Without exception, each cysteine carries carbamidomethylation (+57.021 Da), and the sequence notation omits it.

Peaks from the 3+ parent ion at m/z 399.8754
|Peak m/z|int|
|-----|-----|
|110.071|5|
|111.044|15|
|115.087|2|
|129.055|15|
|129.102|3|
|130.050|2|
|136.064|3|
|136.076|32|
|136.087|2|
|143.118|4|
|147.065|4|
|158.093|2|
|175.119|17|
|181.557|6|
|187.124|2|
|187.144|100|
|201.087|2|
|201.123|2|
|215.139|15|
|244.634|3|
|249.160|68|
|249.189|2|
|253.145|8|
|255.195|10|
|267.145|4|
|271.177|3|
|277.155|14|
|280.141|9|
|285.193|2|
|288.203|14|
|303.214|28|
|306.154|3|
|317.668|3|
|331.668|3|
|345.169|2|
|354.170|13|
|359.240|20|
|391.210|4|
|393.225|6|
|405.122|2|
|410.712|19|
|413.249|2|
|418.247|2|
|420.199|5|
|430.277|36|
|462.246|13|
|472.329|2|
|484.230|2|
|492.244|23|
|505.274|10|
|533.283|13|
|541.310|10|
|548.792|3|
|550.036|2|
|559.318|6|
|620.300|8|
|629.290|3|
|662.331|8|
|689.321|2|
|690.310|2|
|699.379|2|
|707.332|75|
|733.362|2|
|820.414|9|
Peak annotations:
175.12 y1
303.21 y2
505.27 y4
620.30 y5
707.33 y6
354.17 y6 2+
820.41 y7
410.71 y7 2+
492.24 y8 2+
548.79 y9 2+
215.14 b2
158.09 y1-NH3
689.32 y6-H2O
690.31 y6-NH3
187.14 a2
201.12 internal IS
249.16 internal LY-CO
277.16 internal LY
405.12 internal SDSD
136.08 Y immonium
Putative peptide: TLYISDSDKR (secure, 99%)
Molecular formula: C51H84N14O19; Matched intensity: 62%; Bonds covered: 8 of 9; Source protein: Recombining binding protein suppressor of hairless (Rbpj, P31266); Residues: 153-162; Protein's organism: Mus musculus

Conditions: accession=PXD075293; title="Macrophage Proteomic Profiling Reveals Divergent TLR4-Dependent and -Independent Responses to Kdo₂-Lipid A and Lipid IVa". Origin (species): Mus musculus. Sample conditions: strain: immortalized bone-marrow-derived macrophages (iBMDM); material: cells; genotype: wild type; treatment: Pam3CSK4 priming then transfected Kdo2-lipid A (double stimulation); time: 6 h priming then 24 h transfection. The protease used was trypsin. MS/MS on LTQ Orbitrap Elite, fragmentation by HCD.